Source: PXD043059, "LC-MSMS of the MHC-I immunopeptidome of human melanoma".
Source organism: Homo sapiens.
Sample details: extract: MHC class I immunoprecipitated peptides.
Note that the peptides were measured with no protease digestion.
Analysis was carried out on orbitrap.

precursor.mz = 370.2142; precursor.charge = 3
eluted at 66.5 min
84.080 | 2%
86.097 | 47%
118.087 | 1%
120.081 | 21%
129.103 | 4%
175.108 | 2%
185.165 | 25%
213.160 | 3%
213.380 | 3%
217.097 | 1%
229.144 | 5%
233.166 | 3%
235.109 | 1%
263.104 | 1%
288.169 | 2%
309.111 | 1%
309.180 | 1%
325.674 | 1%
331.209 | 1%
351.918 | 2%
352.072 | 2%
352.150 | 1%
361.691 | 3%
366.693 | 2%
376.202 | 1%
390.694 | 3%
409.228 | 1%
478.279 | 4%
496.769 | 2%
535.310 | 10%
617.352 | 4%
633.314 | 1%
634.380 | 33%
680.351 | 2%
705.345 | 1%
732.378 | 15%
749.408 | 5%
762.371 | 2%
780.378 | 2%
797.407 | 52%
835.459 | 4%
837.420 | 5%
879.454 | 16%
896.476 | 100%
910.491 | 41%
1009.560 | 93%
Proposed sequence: VIFDRFRGV
Chance of being right: 99%
Modifications: none
Share of listed intensity explained: 71%
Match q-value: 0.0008
Source protein: Prohibitin 1 (PHB1, P35232)
What each peak is: 896.476 y7 | 1009.560 y8 | 86.097 imm L/I | 634.380 y5 | 185.165 a2 | 120.081 imm F | 879.454 y7-NH3 | 732.378 y6-NH3 | 749.408 y6 | 617.352 y5-NH3 | 478.279 y4 | 213.160 b2 | 175.108 y2 | 496.769 y8-NH3++ | 366.693 y6-NH3++ | 235.109 int. FD-CO | 309.180 y5-NH3++ | 263.104 int. FD | 331.209 y3 | 118.087 y1